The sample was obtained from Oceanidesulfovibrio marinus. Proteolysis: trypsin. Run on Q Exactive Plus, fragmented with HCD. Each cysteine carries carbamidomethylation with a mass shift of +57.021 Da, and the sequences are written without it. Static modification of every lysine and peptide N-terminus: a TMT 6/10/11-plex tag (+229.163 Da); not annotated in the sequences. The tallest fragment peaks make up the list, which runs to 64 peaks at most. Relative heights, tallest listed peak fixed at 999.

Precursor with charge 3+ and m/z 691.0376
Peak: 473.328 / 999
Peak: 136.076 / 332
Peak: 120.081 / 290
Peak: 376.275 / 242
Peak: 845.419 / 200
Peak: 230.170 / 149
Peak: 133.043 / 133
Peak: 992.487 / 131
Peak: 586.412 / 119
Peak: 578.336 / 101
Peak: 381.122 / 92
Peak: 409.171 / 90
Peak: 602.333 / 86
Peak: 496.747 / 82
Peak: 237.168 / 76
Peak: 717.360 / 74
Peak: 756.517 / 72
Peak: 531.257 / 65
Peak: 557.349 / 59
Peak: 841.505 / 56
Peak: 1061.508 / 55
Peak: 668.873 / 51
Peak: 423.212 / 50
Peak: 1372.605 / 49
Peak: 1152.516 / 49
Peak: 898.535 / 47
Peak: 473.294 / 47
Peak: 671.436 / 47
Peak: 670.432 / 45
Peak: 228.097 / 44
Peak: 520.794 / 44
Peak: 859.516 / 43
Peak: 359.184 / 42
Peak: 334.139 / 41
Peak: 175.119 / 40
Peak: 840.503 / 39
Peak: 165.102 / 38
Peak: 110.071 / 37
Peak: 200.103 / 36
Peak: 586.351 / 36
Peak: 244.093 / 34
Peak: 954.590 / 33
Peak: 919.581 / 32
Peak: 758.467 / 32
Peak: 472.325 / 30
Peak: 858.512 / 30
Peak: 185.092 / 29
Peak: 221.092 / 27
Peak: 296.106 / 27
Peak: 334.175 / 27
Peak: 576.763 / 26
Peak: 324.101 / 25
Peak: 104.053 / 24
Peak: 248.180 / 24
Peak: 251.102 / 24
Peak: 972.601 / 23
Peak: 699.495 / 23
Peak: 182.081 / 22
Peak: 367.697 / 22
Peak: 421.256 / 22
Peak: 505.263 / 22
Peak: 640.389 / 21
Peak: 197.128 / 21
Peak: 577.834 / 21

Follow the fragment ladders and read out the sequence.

At charge 3+, a precursor m/z of 691.0376 gives a neutral mass of 2070.091 Da.

y ladder from the C-terminus, baseline water + proton = 19.018:
y1 376.275: +357.257 = K(+229.16)
y2 473.328: +97.053 = P
y3 586.412: +113.084 = L/I
y4 699.495: +113.083 = L/I
y5 756.517: +57.022 = G
y6 919.581: +163.064 = Y
Whole peptide (MH+) minus the last y ion: 1151.52 = an unassigned stretch

Reading the b ions from the N-terminus, with a proton (1.007) as the start:
b(n) 473.294: +472.287 = a gap consistent with R + S, after taking off the terminal +229.16
b(n) 602.333: +129.039 = E
b(n) 717.360: +115.027 = tentatively D
b(n) 845.419: +128.059 = Q
b(n) 992.487: +147.068 = F
b(n) 1152.516: +160.029 = C(+57.02)
b(n) 1372.605: +220.089 = a gap consistent with G + Y

These singly charged ions give only part of the sequence: [472.287]E[115.027]QFCYGLLPK. Leu and Ile weigh the same, so both are written L.

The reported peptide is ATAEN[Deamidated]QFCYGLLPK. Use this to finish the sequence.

472.287: [TMT6plex]-ATA, 472.285 by calculation
115.027: N[Deamidated], 115.027 by calculation
Whole peptide: calculated 2070.086 Da, measured 2070.091.

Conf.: confident, 99%
Marked peaks: imm. F at 120.081; imm. C(cam) at 133.043; imm. Y at 136.076; internal-YG at 221.092; tag ion at 230.170; y2^2 at 237.168; internal-N[Deamidated]Q at 244.093; internal-CY-CO at 296.106; internal-CY at 324.101; internal-YGL at 334.175; y1 at 376.275; internal-CYG at 381.122; b3 at 473.294; y2 at 473.328; y3 at 586.412; b4 at 602.333; y4 at 699.495; b5 at 717.360; y5 at 756.517; b6 at 845.419; y6 at 919.581; b7 at 992.487; b8 at 1152.516; b10 at 1372.605